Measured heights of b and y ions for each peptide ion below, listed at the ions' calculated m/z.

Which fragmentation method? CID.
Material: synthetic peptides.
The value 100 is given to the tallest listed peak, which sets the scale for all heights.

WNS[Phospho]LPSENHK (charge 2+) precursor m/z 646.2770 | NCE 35
284.17 ... 11 (y2)
301.13 ... 12 (b2)
356.17 ... 2 (y6^2)
398.21 ... 5 (y3)
468.13 ... 5 (b3)
496.22 ... 4 (y8^2)
527.26 ... 1 (y4)
553.24 ... 3 (y9^2)
581.21 ... 2 (b4)
614.29 ... 5 (y5)
711.34 ... 100 (y6)
824.43 ... 12 (y7)
894.34 ... 3 (b7)
991.42 ... 10 (y8)
1145.44 ... 1 (b9)

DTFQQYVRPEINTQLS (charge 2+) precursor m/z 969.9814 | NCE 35
448.24 ... 1 (y4)
492.21 ... 2 (b4)
562.28 ... 3 (y5)
620.27 ... 3 (b5)
675.37 ... 2 (y6)
724.38 ... 1 (y12^2)
746.36 ... 1 (b12^2)
783.33 ... 6 (b6)
788.41 ... 6 (y13^2)
796.89 ... 4 (b13^2)
860.92 ... 31 (b14^2)
861.94 ... 5 (y14^2)
882.40 ... 23 (b7)
901.46 ... 37 (y8)
912.47 ... 22 (y15^2)
917.46 ... 100 (b15^2)
1038.50 ... 50 (b8)
1057.56 ... 33 (y9)
1135.55 ... 1 (b9)
1156.63 ... 7 (y10)
1264.60 ... 5 (b10)
1319.70 ... 6 (y11)
1377.68 ... 15 (b11)
1447.75 ... 2 (y12)
1491.72 ... 5 (b12)
1592.77 ... 4 (b13)

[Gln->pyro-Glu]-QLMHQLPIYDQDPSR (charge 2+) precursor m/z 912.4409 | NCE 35
359.20 ... 23 (y3)
493.22 ... 11 (b4)
602.29 ... 15 (y5)
621.28 ... 45 (b5)
717.32 ... 8 (y6)
733.34 ... 1 (b12^2)
734.37 ... 62 (b6)
800.38 ... 2 (y13^2)
880.38 ... 12 (y7)
944.50 ... 6 (b8)
993.46 ... 2 (y8)
1090.52 ... 100 (y9)
1107.57 ... 3 (b9)
1203.60 ... 27 (y10)
1222.59 ... 13 (b10)
1331.66 ... 7 (y11)
1350.65 ... 2 (b11)
1465.68 ... 25 (b12)

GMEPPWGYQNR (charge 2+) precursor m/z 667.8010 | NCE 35
417.22 ... 2 (y3)
460.72 ... 4 (y7^2)
509.25 ... 100 (y8^2)
573.77 ... 5 (y9^2)
580.28 ... 2 (y4)
637.31 ... 5 (y5)
698.30 ... 3 (b6)
755.32 ... 1 (b7)
918.38 ... 1 (b8)
920.44 ... 3 (y7)
1017.49 ... 10 (y8)

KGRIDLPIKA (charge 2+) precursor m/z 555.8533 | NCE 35
218.15 ... 11 (y2)
342.22 ... 4 (b3)
385.24 ... 4 (y7^2)
390.74 ... 7 (b7^2)
428.29 ... 7 (y4)
447.28 ... 13 (b8^2)
455.31 ... 2 (b4)
463.30 ... 3 (y8^2)
491.81 ... 7 (y9^2)
511.33 ... 100 (b9^2)
541.37 ... 39 (y5)
570.34 ... 20 (b5)
683.42 ... 4 (b6)
780.47 ... 5 (b7)
893.56 ... 38 (b8)
982.60 ... 5 (y9)

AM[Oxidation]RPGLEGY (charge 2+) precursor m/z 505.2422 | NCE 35
182.08 ... 33 (y1)
219.08 ... 4 (b2)
239.10 ... 45 (y2)
321.67 ... 4 (b6^2)
368.15 ... 11 (y3)
375.18 ... 94 (b3)
386.19 ... 34 (b7^2)
414.71 ... 49 (b8^2)
469.72 ... 4 (y8^2)
472.23 ... 3 (b4)
481.23 ... 3 (y4)
529.26 ... 5 (b5)
635.30 ... 100 (y6)
642.34 ... 49 (b6)
771.38 ... 79 (b7)
791.40 ... 26 (y7)
828.40 ... 29 (b8)

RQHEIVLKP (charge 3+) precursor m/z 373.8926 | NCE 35
116.07 ... 30 (y1)
211.62 ... 9 (b3^2)
228.66 ... 9 (y4^2)
244.17 ... 20 (y2)
276.14 ... 61 (b4^2)
285.17 ... 9 (b2)
332.68 ... 66 (b5^2)
349.73 ... 9 (y6^2)
357.25 ... 19 (y3)
382.21 ... 42 (b6^2)
418.26 ... 5 (y7^2)
422.23 ... 31 (b3)
438.76 ... 30 (b7^2)
456.32 ... 36 (y4)
482.28 ... 5 (y8^2)
502.80 ... 45 (b8^2)
551.27 ... 100 (b4)
569.40 ... 19 (y5)
664.35 ... 11 (b5)
698.44 ... 3 (y6)
763.42 ... 22 (b6)
876.51 ... 29 (b7)

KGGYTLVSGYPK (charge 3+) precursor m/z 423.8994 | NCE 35
147.11 ... 1 (y1)
244.17 ... 3 (y2)
254.13 ... 2 (b5^2)
276.14 ... 31 (y5^2)
310.67 ... 14 (b6^2)
325.68 ... 58 (y6^2)
360.21 ... 58 (b7^2)
382.22 ... 3 (y7^2)
403.72 ... 41 (b8^2)
406.21 ... 5 (b4)
407.23 ... 5 (y3)
464.25 ... 35 (y4)
507.26 ... 20 (b5)
513.77 ... 6 (b10^2)
551.28 ... 100 (y5)
562.29 ... 9 (b11^2)
571.30 ... 5 (y11^2)
620.34 ... 78 (b6)
650.35 ... 32 (y6)
719.41 ... 17 (b7)

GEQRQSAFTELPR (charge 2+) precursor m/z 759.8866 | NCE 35
272.17 ... 4 (y2)
385.26 ... 15 (y3)
471.23 ... 4 (b4)
514.30 ... 3 (y4)
599.29 ... 2 (b5)
602.83 ... 1 (y10^2)
615.35 ... 5 (y5)
666.85 ... 100 (y11^2)
686.32 ... 2 (b6)
731.38 ... 2 (y12^2)
833.45 ... 4 (y7)
904.43 ... 2 (b8)
920.48 ... 8 (y8)
1005.47 ... 1 (b9)
1048.54 ... 9 (y9)
1134.52 ... 19 (b10)
1247.60 ... 9 (b11)
1344.65 ... 1 (b12)

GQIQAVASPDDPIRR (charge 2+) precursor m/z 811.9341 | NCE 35
299.17 ... 2 (b3)
427.23 ... 2 (b4)
498.27 ... 3 (b5)
541.36 ... 100 (y4)
563.30 ... 2 (y10^2)
597.34 ... 10 (b6)
598.82 ... 3 (y11^2)
656.38 ... 32 (y5)
662.85 ... 1 (y12^2)
668.37 ... 10 (b7)
719.39 ... 3 (y13^2)
755.40 ... 20 (b8)
771.41 ... 1 (y6)
783.42 ... 2 (y14^2)
852.46 ... 2 (b9)
868.46 ... 3 (y7)
955.50 ... 3 (y8)
967.48 ... 4 (b10)
1026.53 ... 4 (y9)
1082.51 ... 22 (b11)
1179.56 ... 2 (b12)
1196.64 ... 1 (y11)
1448.75 ... 6 (b14)

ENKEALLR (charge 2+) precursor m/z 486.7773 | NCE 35
175.12 ... 26 (y1)
244.09 ... 6 (b2)
288.20 ... 27 (y2)
343.18 ... 1 (b6^2)
365.23 ... 31 (y6^2)
372.19 ... 10 (b3)
399.72 ... 2 (b7^2)
401.29 ... 31 (y3)
422.26 ... 100 (y7^2)
472.32 ... 74 (y4)
501.23 ... 10 (b4)
572.27 ... 6 (b5)
601.37 ... 96 (y5)
685.35 ... 2 (b6)
729.46 ... 25 (y6)
798.44 ... 5 (b7)